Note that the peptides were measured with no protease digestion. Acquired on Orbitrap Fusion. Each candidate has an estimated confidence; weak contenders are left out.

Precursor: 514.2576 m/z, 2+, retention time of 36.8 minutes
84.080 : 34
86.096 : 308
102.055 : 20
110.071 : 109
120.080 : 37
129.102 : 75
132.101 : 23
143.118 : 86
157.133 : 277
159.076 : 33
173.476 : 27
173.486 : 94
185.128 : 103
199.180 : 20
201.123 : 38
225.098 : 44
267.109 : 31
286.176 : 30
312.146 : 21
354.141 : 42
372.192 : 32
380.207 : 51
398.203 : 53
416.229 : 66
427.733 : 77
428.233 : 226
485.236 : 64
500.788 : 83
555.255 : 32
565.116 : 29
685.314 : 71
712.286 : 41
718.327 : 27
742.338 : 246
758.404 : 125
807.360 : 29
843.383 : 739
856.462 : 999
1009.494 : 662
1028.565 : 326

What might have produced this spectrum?
ALTGAESHEL (confidence 99%)

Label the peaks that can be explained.
imm L/I (86.096), imm E (102.055), imm H (110.071), y1 (132.101), a2 (157.133), b2 (185.128), b3 (286.176), ESH internal (354.141), y3 (398.203), y4 (485.236), y6 (685.314), y7 (742.338), y8 (843.383)

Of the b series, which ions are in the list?
b2 and b3.